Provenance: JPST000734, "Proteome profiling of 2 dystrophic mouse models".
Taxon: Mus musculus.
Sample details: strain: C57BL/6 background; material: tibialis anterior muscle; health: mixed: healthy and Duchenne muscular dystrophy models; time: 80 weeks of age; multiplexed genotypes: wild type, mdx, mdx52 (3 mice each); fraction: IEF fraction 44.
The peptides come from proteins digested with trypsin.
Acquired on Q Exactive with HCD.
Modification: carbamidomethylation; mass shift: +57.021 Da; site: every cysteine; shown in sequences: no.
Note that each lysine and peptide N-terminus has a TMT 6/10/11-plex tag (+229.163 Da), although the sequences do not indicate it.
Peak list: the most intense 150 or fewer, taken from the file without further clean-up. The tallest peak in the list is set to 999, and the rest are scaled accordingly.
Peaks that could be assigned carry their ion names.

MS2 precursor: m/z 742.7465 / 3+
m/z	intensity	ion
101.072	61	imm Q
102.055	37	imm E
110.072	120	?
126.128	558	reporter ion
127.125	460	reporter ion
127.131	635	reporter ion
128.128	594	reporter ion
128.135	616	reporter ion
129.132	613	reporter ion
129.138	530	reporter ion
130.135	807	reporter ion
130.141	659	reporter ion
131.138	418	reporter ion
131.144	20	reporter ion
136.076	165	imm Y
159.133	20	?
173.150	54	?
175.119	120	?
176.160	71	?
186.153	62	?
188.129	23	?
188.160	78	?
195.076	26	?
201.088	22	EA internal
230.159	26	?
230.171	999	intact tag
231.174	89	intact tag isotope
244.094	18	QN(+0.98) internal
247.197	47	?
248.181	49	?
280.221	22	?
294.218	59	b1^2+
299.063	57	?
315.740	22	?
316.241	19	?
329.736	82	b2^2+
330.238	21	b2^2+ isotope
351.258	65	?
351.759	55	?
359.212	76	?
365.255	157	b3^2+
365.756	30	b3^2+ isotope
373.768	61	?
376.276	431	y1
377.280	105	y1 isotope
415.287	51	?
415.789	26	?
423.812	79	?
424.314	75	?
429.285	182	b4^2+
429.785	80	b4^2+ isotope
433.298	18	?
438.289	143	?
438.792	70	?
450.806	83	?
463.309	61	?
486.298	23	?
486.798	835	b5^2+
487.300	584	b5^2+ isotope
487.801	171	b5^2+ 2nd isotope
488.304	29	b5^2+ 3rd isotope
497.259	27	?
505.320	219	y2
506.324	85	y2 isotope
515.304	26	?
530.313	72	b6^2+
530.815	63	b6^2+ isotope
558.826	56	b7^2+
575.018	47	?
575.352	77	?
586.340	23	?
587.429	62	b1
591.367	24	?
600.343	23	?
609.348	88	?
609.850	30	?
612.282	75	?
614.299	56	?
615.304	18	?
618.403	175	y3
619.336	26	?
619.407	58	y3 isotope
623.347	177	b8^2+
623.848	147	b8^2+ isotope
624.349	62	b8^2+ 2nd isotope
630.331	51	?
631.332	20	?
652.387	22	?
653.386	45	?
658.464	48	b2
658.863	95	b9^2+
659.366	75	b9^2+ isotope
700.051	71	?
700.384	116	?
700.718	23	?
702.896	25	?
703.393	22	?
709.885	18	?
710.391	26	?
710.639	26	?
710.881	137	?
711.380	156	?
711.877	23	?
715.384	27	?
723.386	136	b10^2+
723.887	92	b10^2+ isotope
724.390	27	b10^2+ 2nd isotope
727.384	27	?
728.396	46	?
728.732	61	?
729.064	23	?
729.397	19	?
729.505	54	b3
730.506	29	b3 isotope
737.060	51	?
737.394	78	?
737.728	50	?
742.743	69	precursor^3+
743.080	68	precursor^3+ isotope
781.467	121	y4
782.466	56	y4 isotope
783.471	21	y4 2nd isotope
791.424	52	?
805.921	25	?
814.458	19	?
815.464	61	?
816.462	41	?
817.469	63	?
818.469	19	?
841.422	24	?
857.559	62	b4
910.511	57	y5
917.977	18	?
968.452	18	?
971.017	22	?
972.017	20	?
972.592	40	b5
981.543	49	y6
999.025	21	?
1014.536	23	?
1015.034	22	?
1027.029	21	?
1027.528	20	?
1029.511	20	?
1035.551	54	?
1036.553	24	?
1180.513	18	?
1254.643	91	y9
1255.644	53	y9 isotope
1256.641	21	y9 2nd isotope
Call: KAAQN(+0.98)SGEAEYIEK (confidence 99%)
Molecular formula: C89[13C]12H163N20[15N]3O32; Calculated mass: 2225.2148 Da; Cleavages seen: 13 of 13; Protein: Laminin subunit beta-1 (Lamb1, P02469); Location: 1661-1674; Order not fixed by the main ion series: none